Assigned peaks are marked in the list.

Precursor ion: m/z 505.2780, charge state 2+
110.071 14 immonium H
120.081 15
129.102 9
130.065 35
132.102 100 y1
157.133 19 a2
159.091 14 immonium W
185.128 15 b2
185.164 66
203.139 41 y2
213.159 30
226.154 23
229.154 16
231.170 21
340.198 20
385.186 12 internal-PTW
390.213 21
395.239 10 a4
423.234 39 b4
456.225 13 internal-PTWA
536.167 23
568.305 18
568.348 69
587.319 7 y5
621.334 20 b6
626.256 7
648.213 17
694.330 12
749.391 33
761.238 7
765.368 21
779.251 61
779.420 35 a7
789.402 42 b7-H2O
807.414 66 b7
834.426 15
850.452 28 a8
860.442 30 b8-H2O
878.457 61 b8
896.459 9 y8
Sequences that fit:
  LATHPTWAL, 99%
Mods: none | Elemental formula: C48H72N12O12 | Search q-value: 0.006 | Observed mass: 1008.541 Da

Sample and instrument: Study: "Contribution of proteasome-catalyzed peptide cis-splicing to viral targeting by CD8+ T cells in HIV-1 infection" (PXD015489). The sample is from Homo sapiens. Conditions of this sample: strain: CD4.221 HLA-C*03:03 transfectant; material: B cell line cells; treatment: HIV-1 NL4-3 infection; extract: HLA class I-bound peptides (W6/32 immunoprecipitation). Digestion protocol: none (no protease). Acquisition instrument: Orbitrap Fusion Lumos.